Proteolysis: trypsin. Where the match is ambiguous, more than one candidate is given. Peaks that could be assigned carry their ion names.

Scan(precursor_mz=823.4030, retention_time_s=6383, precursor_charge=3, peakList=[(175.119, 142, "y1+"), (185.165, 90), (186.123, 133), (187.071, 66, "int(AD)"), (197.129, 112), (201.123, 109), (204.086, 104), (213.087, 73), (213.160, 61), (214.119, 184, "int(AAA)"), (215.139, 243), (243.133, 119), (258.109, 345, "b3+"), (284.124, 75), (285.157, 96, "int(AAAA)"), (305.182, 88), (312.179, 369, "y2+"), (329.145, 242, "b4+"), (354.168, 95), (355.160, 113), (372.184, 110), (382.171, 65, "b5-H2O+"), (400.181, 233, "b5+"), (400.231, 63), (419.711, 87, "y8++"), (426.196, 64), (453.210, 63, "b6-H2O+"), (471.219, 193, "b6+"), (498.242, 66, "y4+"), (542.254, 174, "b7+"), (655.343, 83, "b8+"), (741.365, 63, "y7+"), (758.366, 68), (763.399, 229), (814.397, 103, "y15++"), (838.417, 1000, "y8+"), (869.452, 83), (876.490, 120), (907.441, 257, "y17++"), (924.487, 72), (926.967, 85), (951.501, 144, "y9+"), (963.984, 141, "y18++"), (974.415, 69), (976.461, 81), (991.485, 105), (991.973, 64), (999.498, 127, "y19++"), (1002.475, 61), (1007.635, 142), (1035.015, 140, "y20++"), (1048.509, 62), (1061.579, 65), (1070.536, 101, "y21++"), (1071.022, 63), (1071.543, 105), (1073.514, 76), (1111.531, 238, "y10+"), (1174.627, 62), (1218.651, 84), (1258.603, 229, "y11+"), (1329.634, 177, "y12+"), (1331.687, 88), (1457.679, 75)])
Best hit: AADAAAAIGEGLQAFC[Carbamidomethyl]IPGSVADHR (confidence 99%)
Elemental formula: C105H166N32O35S; Calculated mass: 2467.1914 Da; Error: -1.7 ppm; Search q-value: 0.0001; Observed mass: 2467.187 Da; Stretches of unproven order: A1-D3, G9-E10, G11-Q13, G19-V21, A22-D23